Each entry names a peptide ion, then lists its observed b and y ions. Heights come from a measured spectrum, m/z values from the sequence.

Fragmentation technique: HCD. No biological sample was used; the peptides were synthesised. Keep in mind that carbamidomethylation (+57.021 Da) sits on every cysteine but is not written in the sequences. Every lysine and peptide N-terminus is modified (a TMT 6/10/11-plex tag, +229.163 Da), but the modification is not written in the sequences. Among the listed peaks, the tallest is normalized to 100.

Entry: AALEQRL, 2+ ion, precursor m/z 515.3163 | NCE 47
132.10|6% "y1"
288.20|7% "y2"
301.21|46% "b1"
372.24|100% "b2"
416.26|26% "y3"
449.77|1% "b6^2"
485.33|58% "b3"
545.30|5% "y4"
614.37|30% "b4"
658.39|2% "y5"
729.43|3% "y6"

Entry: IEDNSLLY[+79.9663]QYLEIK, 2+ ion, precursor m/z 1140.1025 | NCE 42
343.25|37% "b1"
376.28|100% "y1"
472.30|16% "b2"
489.36|32% "y2"
587.32|48% "b3"
618.40|15% "y3"
701.37|19% "b4"
731.49|8% "y4"
788.40|32% "b5"
894.55|7% "y5"
901.48|30% "b6"
1014.57|15% "b7"

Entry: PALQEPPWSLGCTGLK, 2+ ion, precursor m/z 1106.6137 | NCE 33
376.28|24% "y1"
398.26|26% "b2"
489.36|4% "y2"
511.34|29% "b3"
546.38|11% "y3"
639.40|40% "b4"
647.43|9% "y4"
674.37|3% "y10^2"
722.89|29% "y11^2"
768.45|100% "b5"
807.46|5% "y5"
864.48|19% "y6"
865.50|13% "b6"
977.57|8% "y7"
1064.60|11% "y8"
1148.63|4% "b8"
1235.66|3% "b9"
1250.68|3% "y9"
1347.73|8% "y10"
1348.75|7% "b10"
1444.78|41% "y11"
1573.82|3% "y12"
1666.85|1% "b13"
1701.88|2% "y13"

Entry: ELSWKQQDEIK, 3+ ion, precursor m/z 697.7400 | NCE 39
359.21|100% "b1"
376.28|91% "y1"
472.30|42% "b2"
489.36|42% "y2"
551.84|34% "b5^2"
559.33|41% "b3"
615.87|19% "b6^2"
618.40|63% "y3"
673.91|15% "y7^2"
679.90|14% "b7^2"
733.43|25% "y4"
737.41|64% "b8^2"
745.41|12% "b4"
766.95|9% "y8^2"
801.93|33% "b9^2"
810.46|18% "y9^2"
858.47|11% "b10^2"
861.49|15% "y5"
867.00|17% "y10^2"
989.55|14% "y6"
1102.67|2% "b5"
1230.72|2% "b6"

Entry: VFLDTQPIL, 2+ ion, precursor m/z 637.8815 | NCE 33
132.10|1% "y1"
245.19|8% "y2"
329.24|10% "b1"
342.24|56% "y3"
476.31|16% "b2"
589.39|22% "b3"
704.42|49% "b4"
805.47|25% "b5"
933.52|100% "b6"

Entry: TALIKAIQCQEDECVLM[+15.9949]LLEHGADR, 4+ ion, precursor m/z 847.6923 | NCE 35
175.12|51% "y1"
278.14|23% "y5^2"
331.22|8% "b1"
342.66|7% "y6^2"
361.18|10% "y3"
399.20|8% "y7^2"
402.26|6% "b2"
418.20|50% "y4"
455.74|4% "y8^2"
493.34|41% "b5^2"
515.34|14% "b3"
528.86|46% "b6^2"
555.26|64% "y5"
585.40|100% "b7^2"
585.80|9% "y10^2"
628.42|9% "b4"
649.43|92% "b8^2"
684.31|64% "y6"
729.45|33% "b9^2"
793.48|38% "b10^2"
797.39|66% "y7"
858.00|42% "b11^2"
910.47|54% "y8"
915.51|56% "b12^2"
980.03|68% "b13^2"
1057.51|24% "y9"
1060.05|50% "b14^2"
1109.58|43% "b15^2"
1166.13|14% "b16^2"
1170.59|24% "y10"

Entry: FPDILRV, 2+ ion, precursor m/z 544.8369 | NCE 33
377.24|43% "b1"
486.30|36% "b6^2"
500.36|86% "y4"
589.32|100% "b3"
702.40|29% "b4"
712.44|43% "y6"
815.49|14% "b5"

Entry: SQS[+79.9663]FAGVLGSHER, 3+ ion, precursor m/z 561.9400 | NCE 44
175.12|82% "y1"
221.11|11% "y3^2"
264.63|7% "y4^2"
293.14|13% "y5^2"
304.16|18% "y2"
349.68|9% "y6^2"
441.22|13% "y3"
445.26|42% "b2"
528.25|16% "y4"
585.27|100% "y5"
698.36|62% "y6"
797.43|8% "y7"
854.45|23% "y8"
887.39|10% "b6"
925.48|5% "y9"

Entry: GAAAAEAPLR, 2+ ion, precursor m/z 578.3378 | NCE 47
175.12|100% "y1"
287.19|22% "b1"
288.20|5% "y2"
358.23|27% "b2"
385.26|17% "y3"
429.27|43% "b3"
456.29|60% "y4"
500.30|72% "b4"
571.34|63% "b5"
585.34|4% "y5"
656.37|4% "y6"
700.38|77% "b6"
727.41|7% "y7"
771.42|23% "b7"
798.45|5% "y8"
869.48|2% "y9"

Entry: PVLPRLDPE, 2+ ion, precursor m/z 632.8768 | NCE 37
245.11|7% "y2"
396.77|5% "b5^2"
426.29|6% "b2"
453.31|1% "b6^2"
510.82|100% "b7^2"
539.38|13% "b3"
726.38|2% "y6"
839.46|2% "y7"
938.53|1% "y8"

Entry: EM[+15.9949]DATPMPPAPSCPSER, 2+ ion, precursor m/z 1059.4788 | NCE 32
175.12|30% "y1"
304.16|4% "y2"
359.21|55% "b1"
391.19|2% "y3"
488.25|29% "y4"
500.73|1% "y9^2"
506.25|1% "b2"
549.26|15% "y10^2"
621.28|12% "b3"
648.28|10% "y5"
692.31|7% "b4"
735.31|4% "y6"
793.36|9% "b5"
832.36|48% "y7"
890.41|1% "b6"
903.40|10% "y8"
1000.45|26% "y9"
1021.45|16% "b7"
1097.50|100% "y10"
1228.54|4% "y11"
1286.60|2% "b10"
1325.60|42% "y12"
1383.65|2% "b11"
1426.65|4% "y13"
1497.68|16% "y14"
1612.71|3% "y15"

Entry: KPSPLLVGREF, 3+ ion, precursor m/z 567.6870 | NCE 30
166.09|6% "y1"
294.22|100% "b1^2"
295.13|2% "y2"
342.74|4% "b2^2"
386.26|46% "b3^2"
465.77|12% "y8^2"
491.33|35% "b5^2"
508.25|11% "y4"
547.87|52% "b6^2"
557.82|8% "y10^2"
587.43|22% "b1"
597.40|26% "b7^2"
607.32|16% "y5"
625.92|8% "b8^2"
720.40|14% "y6"
771.51|3% "b3"
833.49|3% "y7"
930.54|14% "y8"
1017.57|3% "y9"
1114.63|26% "y10"